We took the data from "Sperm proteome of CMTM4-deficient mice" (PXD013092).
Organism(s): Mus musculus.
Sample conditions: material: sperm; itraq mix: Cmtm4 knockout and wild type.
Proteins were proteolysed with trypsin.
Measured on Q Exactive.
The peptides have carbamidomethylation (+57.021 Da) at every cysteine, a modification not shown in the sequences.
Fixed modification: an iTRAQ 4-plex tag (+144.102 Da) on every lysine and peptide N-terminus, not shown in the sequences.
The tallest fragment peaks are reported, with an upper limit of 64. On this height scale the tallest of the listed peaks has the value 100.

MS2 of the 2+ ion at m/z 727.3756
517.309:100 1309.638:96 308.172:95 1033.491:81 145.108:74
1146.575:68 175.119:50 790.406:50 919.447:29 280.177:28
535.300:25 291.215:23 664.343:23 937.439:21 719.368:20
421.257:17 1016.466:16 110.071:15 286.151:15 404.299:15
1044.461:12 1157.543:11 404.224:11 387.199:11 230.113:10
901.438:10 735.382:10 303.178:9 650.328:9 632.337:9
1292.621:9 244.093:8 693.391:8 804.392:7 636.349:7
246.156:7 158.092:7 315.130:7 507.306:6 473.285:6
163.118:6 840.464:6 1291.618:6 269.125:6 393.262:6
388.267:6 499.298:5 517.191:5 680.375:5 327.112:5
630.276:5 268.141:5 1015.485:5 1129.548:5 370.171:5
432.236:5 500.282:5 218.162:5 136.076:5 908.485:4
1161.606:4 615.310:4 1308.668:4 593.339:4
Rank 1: YINEASDLTQR (very strong)
Mods: only the fixed ones | Formula: C59[13C]3H100N17[15N]O22 | Theoretical neutral mass: 1452.7331 Da | Precursor error: +2.5 ppm | Share of listed intensity explained: 73% | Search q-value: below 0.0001 | Protein match: Cilia- and flagella-associated protein 58 (Cfap58, B2RW38) | Taxon: Mus musculus | Precursor neutral mass: 1452.737 Da | Order not shown by the fragments: none
Peak annotations:
m/z 136.076: imm(Y)
m/z 145.108: tag ion
m/z 158.092: y(1)-NH3+
m/z 175.119: y(1)+
m/z 230.113: internal-TQ
m/z 244.093: internal-NE
m/z 280.177: a(1)+
m/z 286.151: y(2)-NH3+
m/z 303.178: y(2)+
m/z 308.172: b(1)+
m/z 315.130: internal-NEA
m/z 387.199: y(3)-NH3+
m/z 393.262: a(2)+
m/z 404.224: y(3)+
m/z 421.257: b(2)+
m/z 499.298: y(4)-H2O+
m/z 500.282: y(4)-NH3+
m/z 507.306: a(3)+
m/z 517.309: y(4)+
m/z 535.300: b(3)+
m/z 615.310: y(5)-NH3+
m/z 632.337: y(5)+
m/z 636.349: a(4)+
m/z 664.343: b(4)+
m/z 719.368: y(6)+
m/z 735.382: b(5)+
m/z 790.406: y(7)+
m/z 901.438: y(8)-H2O+
m/z 919.447: y(8)+
m/z 937.439: b(7)+
m/z 1015.485: y(9)-H2O+
m/z 1016.466: y(9)-NH3+
m/z 1033.491: y(9)+
m/z 1129.548: y(10)-NH3+
m/z 1146.575: y(10)+